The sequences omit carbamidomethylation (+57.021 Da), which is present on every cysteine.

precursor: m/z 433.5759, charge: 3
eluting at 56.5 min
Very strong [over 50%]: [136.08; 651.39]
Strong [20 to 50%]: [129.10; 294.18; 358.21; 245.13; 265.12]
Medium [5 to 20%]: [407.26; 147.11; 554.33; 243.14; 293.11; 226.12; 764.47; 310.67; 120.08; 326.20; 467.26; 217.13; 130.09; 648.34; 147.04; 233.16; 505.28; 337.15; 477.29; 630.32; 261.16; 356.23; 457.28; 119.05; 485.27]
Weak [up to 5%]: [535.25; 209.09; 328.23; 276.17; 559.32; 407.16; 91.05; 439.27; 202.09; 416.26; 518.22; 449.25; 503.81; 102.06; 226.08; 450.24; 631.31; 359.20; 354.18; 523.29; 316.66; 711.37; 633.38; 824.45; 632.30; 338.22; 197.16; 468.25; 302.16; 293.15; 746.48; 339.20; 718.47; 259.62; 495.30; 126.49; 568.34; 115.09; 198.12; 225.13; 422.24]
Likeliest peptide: YENKLPFLFK
Posterior probability: 99%
Mods: none | Formula: C65H95N13O15 | Monoisotopic mass: 1297.7071 Da | Matched intensity: 79% | Backbone bonds with an ion: 8 of 9 | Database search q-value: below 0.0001 | Neutral mass: 1297.706 Da | Residues the ladder does not order: Y1-E2
Interpreted peaks: 102.06 immonium E; 120.08 immonium F; 129.10 y1-H2O; 130.09 y1-NH3; 136.08 immonium Y; 147.11 y1; 217.13 int. PF-CO; 233.16 int. FL-CO; 243.14 int. NK; 245.13 int. PF; 259.62 b4-NH3++; 261.16 int. FL; 265.12 a2; 276.17 y2-H2O; 293.11 b2; 294.18 y2; 326.20 y5++; 356.23 int. NKL; 358.21 int. LPF; 407.16 b3; 407.26 y3; 485.27 int. ENKL; 495.30 y8-NH3++; 503.81 y8++; 505.28 int. PFLF; 518.22 b4-NH3; 535.25 b4; 554.33 y4; 559.32 y9-H2O++; 630.32 b5-H2O; 631.31 b5-NH3; 648.34 b5; 651.39 y5; 764.47 y6

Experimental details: The sample under study is from Sordaria macrospora. Recorded for this sample: strain: R19027 (wild type); genotype: wild type; genome: PRJNA391581; material: mycelium; time: 7 days; medium: BMM liquid medium; method: trypsin digestion, pH 8. The peptides result from digestion with trypsin.